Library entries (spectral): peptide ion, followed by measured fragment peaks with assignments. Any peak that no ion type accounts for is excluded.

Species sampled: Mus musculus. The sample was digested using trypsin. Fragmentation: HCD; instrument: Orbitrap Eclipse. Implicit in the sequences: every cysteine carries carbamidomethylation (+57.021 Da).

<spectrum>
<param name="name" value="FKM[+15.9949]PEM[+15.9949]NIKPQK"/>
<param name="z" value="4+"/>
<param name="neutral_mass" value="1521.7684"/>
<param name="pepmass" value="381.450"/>
<peak_mz>102.055 120.080 129.102 130.086 147.112 257.161 258.145 275.172 276.170 354.214 359.207 372.225 374.139 423.208 459.239 500.320 502.236 518.794 550.793</peak_mz>
<int>4 100 92 12 13 4 8 5 16 4 4 35 4 4 4 12 4 8 9</int>
<label>"E immonium" "F immonium" "y1-H2O" "y1-NH3" "y1" "y2-H2O" "y2-NH3" "y2" "b2" "y3-H2O" "b3-CH4SO" "y3" "int M[+15.9949]PE" "b3" "y11³⁺" "y4" "int KM[+15.9949]PE" "y9-CH4SO²⁺" "y9²⁺"</label>
</spectrum>
P(correct): 99%